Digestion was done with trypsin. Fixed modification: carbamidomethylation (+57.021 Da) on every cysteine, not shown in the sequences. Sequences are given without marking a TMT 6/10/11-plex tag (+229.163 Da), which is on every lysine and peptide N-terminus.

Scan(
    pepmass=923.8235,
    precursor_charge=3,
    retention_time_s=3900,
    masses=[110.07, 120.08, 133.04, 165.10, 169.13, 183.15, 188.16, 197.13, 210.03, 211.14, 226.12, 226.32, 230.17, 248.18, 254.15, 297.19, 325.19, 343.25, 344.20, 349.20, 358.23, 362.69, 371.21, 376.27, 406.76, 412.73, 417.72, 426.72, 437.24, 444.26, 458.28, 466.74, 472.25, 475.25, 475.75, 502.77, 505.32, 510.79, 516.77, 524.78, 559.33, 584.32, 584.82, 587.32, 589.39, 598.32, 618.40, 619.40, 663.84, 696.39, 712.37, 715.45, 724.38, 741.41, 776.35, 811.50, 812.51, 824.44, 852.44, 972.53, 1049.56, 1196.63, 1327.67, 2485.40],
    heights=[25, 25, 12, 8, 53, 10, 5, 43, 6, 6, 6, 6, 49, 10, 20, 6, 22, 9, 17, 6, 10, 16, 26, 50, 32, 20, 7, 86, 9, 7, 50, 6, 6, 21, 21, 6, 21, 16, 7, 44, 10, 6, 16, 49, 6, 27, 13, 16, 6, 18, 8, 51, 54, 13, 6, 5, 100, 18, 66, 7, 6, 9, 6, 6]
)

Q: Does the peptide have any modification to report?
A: Modifications to report: none.

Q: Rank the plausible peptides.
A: LDEHQPVFMPVGAFCPPLEK - 99%

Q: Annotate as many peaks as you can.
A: 376.27 y1 | 505.32 y2 | 618.40 y3 | 715.45 y4 | 358.23 y4++ | 812.51 y5 | 406.76 y5++ | 972.53 y6 | 343.25 b1 | 458.28 b2 | 587.32 b3 | 724.38 b4 | 362.69 b4++ | 852.44 b5 | 426.72 b5++ | 475.25 b6++ | 524.78 b7++ | 598.32 b8++ | 712.37 b10++ | 417.72 b5-H2O++ | 466.74 b6-NH3++ | 559.33 a3 | 696.39 a4 | 824.44 a5 | 169.13 internal PV-CO | 183.15 internal PL-CO | 197.13 internal PV | 211.14 internal PL | 226.12 internal QP | 254.15 internal PVG | 325.19 internal QPV | 344.20 internal PVF | 437.24 internal PPLE | 472.25 internal QPVF | 110.07 imm H | 120.08 imm F | 133.04 imm C(cam) | 230.17 intact tag | 475.75 b6++ 13C

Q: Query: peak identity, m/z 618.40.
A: m/z 618.40 is labelled y3, which refers to the last 3 residues (LEK), charge 1+.

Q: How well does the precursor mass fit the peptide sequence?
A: Computed m/z 923.8218, giving +1.8 ppm error.

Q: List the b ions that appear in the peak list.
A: b1, b2, b3, b4, b5, b6, b7, b8 and b10.